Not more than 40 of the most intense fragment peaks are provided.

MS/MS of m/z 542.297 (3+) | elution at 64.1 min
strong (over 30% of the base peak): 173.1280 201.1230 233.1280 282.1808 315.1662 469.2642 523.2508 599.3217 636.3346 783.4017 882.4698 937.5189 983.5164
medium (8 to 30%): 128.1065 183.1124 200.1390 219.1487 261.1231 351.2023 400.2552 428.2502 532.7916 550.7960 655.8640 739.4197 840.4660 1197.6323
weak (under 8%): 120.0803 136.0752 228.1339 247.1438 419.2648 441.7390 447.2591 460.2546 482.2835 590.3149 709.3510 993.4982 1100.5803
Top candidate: SLNIPYPTSAVHIGR
Reliability: secure, 99%
Other possibilities: -
Mods: none | Termini: one end was not made by the enzyme
Labelled peaks:
ion	m/z
y4	482.2835
y7	739.4197
y8	840.4660
y9	937.5189
y9++	469.2642
y10	1100.5803
y10++	550.7960
y11	1197.6323
y11++	599.3217
y12++	655.8640
b2	201.1230
b3	315.1662
b4	428.2502
y9-H2O++	460.2546
y11-H2O++	590.3149
b2-H2O	183.1124
a2	173.1280
a4	400.2552
int(LN-CO)	200.1390
int(LN)	228.1339
int(PY-CO)	233.1280
int(PY)	261.1231
Y immonium	136.0752

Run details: Species listed for the study: Yarrowia lipolytica and Rhodotorula toruloides. The sample: strain: IFO0880; material: cells; method: label-free data-dependent acquisition, Orbitrap Fusion Lumos. Digestion of the proteins employed trypsin. Fragmented by HCD.